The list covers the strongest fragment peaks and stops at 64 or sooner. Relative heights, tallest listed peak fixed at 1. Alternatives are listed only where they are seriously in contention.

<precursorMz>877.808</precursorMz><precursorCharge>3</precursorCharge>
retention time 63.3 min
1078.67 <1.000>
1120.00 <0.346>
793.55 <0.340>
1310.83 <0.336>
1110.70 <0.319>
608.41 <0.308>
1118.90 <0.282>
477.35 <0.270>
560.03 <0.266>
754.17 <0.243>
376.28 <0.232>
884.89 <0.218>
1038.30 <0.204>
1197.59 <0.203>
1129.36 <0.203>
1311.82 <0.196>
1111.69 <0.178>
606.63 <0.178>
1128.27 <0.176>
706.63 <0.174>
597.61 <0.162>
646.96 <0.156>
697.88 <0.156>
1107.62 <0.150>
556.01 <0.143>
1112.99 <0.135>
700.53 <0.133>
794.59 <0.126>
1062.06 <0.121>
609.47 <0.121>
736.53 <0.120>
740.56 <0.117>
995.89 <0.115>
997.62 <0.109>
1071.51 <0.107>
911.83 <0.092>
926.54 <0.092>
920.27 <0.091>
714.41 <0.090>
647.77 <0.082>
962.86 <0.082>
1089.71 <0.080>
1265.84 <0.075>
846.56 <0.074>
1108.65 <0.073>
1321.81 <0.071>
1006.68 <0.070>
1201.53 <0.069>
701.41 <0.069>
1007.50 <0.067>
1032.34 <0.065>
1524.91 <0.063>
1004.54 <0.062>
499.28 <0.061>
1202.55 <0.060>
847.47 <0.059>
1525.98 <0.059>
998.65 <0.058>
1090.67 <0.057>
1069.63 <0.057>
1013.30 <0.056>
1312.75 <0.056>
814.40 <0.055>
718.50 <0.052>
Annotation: 1120.00 (b19-18^2) | 793.55 (y5) | 1310.83 (b10) | 1110.70 (b8) | 608.41 (y3) | 477.35 (y2) | 754.17 (b12-18^2) | 376.28 (y1) | 884.89 (b14^2) | 1311.82 (b10 M+1) | 1111.69 (b8 M+1) | 706.63 (b11^2) | 646.96 (b10-18^2) | 1107.62 (y8) | 556.01 (b8^2) | 700.53 (b4) | 794.59 (y5 M+1) | 609.47 (y3 M+1) | 736.53 (y4) | 997.62 (b7) | 926.54 (b6) | 920.27 (b15^2) | 846.56 (y6-18) | 1108.65 (y8 M+1) | 1321.81 (y10) | 701.41 (b4 M+1) | 1524.91 (b12) | 499.28 (b7^2) | 1525.98 (b12 M+1) | 998.65 (b7 M+1) | 718.50 (y4-18)
Proposed sequence: (+229.16)-LQNDPEAITVTLNEAGQMTK(+229.16) 0.99
Backbone bonds with an ion: 13 of 19
Precursor neutral mass: 2630.402 Da
Residues the ladder does not order: L1-D4, P5-E6, T9-V10, N13-E14

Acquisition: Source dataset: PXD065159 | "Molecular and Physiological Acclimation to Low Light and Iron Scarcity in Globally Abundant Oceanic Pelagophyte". Species sampled: Pelagomonas calceolata. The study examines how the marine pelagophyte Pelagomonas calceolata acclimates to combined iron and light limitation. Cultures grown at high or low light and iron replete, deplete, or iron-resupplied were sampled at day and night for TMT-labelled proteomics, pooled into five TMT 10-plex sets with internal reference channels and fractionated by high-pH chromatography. Conditions of this sample: strain: CCMP1756; material: cells; medium: Aquil synthetic seawater; mixed conditions: iron replete, deplete and resupply at high and low light, day and night, plus pooled reference; fraction: 9. Digested with trypsin. Fragmentation: CID; instrument: LTQ Orbitrap Velos. MS2 resolution: low (0.5 m/z tolerance).